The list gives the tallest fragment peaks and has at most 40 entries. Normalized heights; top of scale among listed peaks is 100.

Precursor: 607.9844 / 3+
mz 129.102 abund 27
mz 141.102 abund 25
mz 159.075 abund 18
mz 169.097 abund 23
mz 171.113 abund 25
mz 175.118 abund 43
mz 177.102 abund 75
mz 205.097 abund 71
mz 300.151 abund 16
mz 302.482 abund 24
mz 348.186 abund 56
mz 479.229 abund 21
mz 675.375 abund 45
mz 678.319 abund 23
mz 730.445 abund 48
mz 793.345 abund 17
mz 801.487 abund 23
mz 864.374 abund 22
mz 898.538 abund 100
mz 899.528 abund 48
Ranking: {"LGLEYVIVAADAGAMGGSK": 0.90}
Chemical formula: C80H132N20O26S
Monoisotopic mass: 1820.9342 Da
Precursor mass error: -1.6 ppm
Intensity explained: 31%
Measured neutral mass: 1820.931 Da
Residues whose order the peaks leave open: L1-G2, L3-V6, I7-A9, A12-A14, G16-K19
Explained peaks:
* 348.186 = y4
* 675.375 = b6
* 129.102 = y1-H2O
* 171.113 = b2
* 678.319 = y8
* 864.374 = y10
* 479.229 = y5
* 793.345 = y9

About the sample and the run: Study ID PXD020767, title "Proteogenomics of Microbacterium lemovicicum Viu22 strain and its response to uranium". The sample is from Microbacterium sp. LEw-1055. Experimental condition: strain: Viu22. Digestion was done with trypsin. Data were collected on Q Exactive HF.